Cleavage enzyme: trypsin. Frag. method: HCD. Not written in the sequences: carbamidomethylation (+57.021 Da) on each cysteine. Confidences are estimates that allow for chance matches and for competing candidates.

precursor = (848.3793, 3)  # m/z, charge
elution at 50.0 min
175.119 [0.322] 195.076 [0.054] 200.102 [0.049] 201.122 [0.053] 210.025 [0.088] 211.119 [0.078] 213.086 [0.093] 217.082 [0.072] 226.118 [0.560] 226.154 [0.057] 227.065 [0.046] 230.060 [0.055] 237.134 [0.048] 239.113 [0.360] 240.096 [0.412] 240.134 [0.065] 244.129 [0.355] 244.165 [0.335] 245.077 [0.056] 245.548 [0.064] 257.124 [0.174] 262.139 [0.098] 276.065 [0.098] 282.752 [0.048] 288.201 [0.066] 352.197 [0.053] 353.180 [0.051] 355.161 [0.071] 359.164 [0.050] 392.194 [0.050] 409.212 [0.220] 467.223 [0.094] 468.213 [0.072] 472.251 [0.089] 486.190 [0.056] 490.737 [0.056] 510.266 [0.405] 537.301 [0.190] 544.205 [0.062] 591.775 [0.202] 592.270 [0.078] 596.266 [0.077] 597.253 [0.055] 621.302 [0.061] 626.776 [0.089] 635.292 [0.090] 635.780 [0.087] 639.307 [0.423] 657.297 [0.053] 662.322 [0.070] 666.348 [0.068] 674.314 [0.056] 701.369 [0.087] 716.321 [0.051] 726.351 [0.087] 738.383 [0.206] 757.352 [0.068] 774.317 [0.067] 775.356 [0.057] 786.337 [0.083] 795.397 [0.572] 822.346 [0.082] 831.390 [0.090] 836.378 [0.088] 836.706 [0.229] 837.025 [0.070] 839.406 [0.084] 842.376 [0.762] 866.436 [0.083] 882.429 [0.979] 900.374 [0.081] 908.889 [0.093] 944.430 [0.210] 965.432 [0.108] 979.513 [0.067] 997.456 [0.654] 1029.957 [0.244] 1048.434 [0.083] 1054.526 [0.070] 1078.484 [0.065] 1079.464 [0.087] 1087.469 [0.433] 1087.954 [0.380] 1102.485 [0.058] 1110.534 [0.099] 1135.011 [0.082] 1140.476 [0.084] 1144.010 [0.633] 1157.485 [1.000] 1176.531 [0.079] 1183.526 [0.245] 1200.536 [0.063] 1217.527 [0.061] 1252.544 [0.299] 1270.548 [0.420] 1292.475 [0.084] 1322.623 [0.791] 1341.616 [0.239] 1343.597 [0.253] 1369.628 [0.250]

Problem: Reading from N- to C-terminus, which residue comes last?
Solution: R, that is, arginine.

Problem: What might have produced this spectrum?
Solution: QQIDELRDSDSVCDSGVETSFR (confidence 99%)

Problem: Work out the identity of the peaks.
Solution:
ion	m/z
y10	1157.485
y8	882.429
p-H2O^3	842.376
y9	997.456
y20^2	1144.010
y7	795.397
SGV-H2O internal	226.118
y19^2	1087.469
y5	639.307
b11-NH3	1270.548
b2-NH3	240.096
y4	510.266
b2-H2O	239.113
SGV internal	244.129
y1	175.119
y12	1343.597
b12-NH3	1369.628
b10-NH3	1183.526
y18^2	1029.957
y6	738.383
b10-H2O^2	591.775
b2	257.124
y17^2	965.432
CD internal	276.065
b4-H2O	467.223
y16^2	908.889
b11-H2O^2	635.292
LRDS internal	472.251
b11-NH3^2	635.780
b7-NH3	866.436
b14-H2O^2	822.346
y20-H2O^2	1135.011
y16-NH3^2	900.374
b10-NH3^2	592.270
b5-H2O	596.266
DE-CO internal	217.082
b10	1200.536
y5-H2O	621.302
DE internal	245.077
b5-NH3	597.253
b3-H2O	352.197
b3-NH3	353.180
y3-NH3	392.194
RDS internal	359.164
DE-H2O internal	227.065

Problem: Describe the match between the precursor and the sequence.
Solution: theoretical_mz=848.3820; error=-3.2 ppm.

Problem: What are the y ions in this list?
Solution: y1, y4, y5, y6, y7, y8, y9, y10, y12, y16, y17, y18, y19 and y20.

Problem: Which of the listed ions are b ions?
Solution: b2 and b10.

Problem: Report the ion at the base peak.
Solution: m/z 1157.485 is due to y10, that is, the last 10 residues (CDSGVETSFR), charge 1+.